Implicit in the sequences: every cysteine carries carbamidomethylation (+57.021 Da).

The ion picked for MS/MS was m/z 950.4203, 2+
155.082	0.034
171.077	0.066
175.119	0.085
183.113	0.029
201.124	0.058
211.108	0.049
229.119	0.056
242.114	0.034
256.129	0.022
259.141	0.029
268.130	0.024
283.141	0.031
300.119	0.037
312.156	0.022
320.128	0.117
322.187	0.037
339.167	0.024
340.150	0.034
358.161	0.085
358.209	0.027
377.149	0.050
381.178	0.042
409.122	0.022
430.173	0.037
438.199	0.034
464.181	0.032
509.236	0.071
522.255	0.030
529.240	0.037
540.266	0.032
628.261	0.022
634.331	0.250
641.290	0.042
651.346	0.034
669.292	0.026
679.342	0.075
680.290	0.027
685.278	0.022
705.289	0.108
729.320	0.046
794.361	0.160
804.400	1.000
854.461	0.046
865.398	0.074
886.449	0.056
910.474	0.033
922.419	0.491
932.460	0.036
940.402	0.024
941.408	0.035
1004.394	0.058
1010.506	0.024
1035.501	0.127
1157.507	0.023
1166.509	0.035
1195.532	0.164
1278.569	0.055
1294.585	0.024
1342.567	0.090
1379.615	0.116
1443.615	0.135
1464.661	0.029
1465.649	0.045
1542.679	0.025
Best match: EVQ[Deamidated]VTM[Oxidation]CIGACPSQFR
Probability: 99%
Competing matches: none found
Modified residues: deamidation on Q3 and oxidation on M6
Formula: C78H126N22O27S3
Monoisotopic mass: 1898.8325 Da
Share of listed intensity explained: 44%
Organism: Homo sapiens
Fragment ions: y1 +R = 175.119 | y2 +F = 322.187 | y5 +PSQ = 634.331 | y6 +C = 794.361 | y7 +A = 865.398 | y8 +G = 922.419 | y9 +I = 1035.501 | y10 +C = 1195.532 | y11 +M[Oxidation] = 1342.567 | y12 +T = 1443.615 | y13 +V = 1542.679 | b2 +EV = 229.119 | b3 +Q[Deamidated] = 358.161 | y11-CH4SO = 1278.569 | y12-CH4SO = 1379.615 | b2-H2O = 211.108 | b3-H2O = 340.150 | b5-H2O = 540.266 | a2 = 201.124 | int(TM[Oxidation]C) = 409.122

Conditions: Species: Homo sapiens. Proteolysis was carried out with trypsin. Which instrument and fragmentation? Orbitrap Fusion Lumos and HCD.